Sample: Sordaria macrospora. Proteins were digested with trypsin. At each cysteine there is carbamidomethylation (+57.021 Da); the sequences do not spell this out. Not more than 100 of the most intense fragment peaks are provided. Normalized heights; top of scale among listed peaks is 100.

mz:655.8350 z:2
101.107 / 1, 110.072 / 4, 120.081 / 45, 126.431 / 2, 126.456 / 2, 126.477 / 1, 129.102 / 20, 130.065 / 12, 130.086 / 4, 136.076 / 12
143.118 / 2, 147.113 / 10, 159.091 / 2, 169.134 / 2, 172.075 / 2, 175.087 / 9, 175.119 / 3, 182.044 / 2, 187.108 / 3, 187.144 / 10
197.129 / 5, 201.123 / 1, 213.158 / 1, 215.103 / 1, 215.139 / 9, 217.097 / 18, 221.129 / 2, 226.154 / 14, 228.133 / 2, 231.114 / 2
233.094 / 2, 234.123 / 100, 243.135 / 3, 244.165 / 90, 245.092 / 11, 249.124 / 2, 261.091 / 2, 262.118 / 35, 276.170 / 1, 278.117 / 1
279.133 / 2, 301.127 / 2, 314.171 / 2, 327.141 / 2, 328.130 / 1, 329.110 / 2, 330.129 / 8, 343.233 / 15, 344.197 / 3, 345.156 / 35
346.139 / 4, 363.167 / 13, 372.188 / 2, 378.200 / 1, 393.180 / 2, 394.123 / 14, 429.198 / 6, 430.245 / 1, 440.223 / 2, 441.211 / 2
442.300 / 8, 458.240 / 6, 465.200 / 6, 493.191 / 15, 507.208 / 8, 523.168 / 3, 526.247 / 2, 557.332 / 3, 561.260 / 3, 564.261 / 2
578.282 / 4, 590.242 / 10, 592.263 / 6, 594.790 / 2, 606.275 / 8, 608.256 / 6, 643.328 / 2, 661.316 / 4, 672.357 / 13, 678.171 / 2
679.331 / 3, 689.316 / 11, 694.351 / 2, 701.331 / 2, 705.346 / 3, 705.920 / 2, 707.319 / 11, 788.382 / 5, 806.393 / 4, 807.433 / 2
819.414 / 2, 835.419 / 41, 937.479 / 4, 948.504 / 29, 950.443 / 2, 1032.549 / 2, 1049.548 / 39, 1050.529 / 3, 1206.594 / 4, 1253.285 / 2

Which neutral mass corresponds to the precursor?
Take the m/z, subtract 1.00728, multiply what remains by 2, and you get 1309.655 Da.

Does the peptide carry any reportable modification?
No, none to report.

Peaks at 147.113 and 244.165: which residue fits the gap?
Gap 97.052: proline (P), residue mass 97.053.

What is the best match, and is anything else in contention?
NFTLYDDVVPK
Confidence in the match: 0.99

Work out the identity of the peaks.
* 147.113 = y1 +K
* 244.165 = y2 +P
* 343.233 = y3 +V
* 442.300 = y4 +V
* 557.332 = y5 +D
* 672.357 = y6 +D
* 835.419 = y7 +Y
* 948.504 = y8 +L
* 1049.548 = y9 +T
* 262.118 = b2 +NF
* 363.167 = b3 +T
* 129.102 = y1-18
* 130.086 = y1-17
* 226.154 = y2-18
* 245.092 = b2-17
* 345.156 = b3-18
* 346.139 = b3-17
* 458.240 = b4-18
* 234.123 = a2
* 169.134 = internal VP-28
* 187.108 = internal DV-28
* 187.144 = internal TL-28
* 197.129 = internal VP
* 215.103 = internal DV
* 215.139 = internal TL
* 221.129 = internal FT-28
* 231.114 = internal FT-18
* 249.124 = internal FT
* 314.171 = internal DVV
* 330.129 = internal DDV
* 378.200 = internal TLY
* 394.123 = internal YDD
* 429.198 = internal DDVV
* 493.191 = internal YDDV
* 507.208 = internal LYDD
* 101.107 = imm K
* 120.081 = imm F
* 136.076 = imm Y

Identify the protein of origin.
Peptidyl-prolyl cis-trans isomerase (SMACR_01404, A0A8S8ZUD7), residues 76 to 86.

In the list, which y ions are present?
y1, y2, y3, y4, y5, y6, y7, y8 and y9.